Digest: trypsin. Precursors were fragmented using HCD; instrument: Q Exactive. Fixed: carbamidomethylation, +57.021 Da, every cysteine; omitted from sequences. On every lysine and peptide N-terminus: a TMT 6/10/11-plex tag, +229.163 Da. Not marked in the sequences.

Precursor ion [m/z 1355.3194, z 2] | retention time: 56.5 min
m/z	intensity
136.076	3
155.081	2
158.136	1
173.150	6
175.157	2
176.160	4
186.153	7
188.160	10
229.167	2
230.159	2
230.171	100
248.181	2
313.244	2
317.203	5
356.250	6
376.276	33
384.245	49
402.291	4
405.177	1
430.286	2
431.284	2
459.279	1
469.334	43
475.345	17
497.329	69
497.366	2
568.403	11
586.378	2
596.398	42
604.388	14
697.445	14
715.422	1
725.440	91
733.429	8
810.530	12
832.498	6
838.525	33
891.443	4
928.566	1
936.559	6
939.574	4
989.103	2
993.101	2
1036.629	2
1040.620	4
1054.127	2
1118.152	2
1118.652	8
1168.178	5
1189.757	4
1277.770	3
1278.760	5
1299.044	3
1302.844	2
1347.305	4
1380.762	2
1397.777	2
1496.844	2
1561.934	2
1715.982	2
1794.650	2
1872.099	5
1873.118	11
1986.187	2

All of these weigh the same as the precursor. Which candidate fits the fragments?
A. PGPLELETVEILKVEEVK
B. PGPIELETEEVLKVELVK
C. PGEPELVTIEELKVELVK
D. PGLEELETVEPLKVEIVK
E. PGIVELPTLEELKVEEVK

PGIVELPTLEELKVEEVK (E).

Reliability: 99%
Fragment annotation:
230.171 → cleaved tag
356.250 → a(2)
376.276 → y(1)
384.245 → b(2)
469.334 → a(3)
475.345 → y(2)
497.329 → b(3)
568.403 → a(4)
586.378 → y(3)-H2O
596.398 → b(4)
604.388 → y(3)
697.445 → a(5)
715.422 → y(4)-H2O
725.440 → b(5)
733.429 → y(4)
810.530 → a(6)
832.498 → y(5)
838.525 → b(6)
936.559 → y(12) 2+
939.574 → b(13) 2+
989.103 → b(14) 2+
993.101 → y(13) 2+
1036.629 → b(8)
1118.152 → b(16) 2+
1189.757 → y(6)
1278.760 → b(10)
1302.844 → y(7)
1872.099 → y(12)
1873.118 → y(12) 13C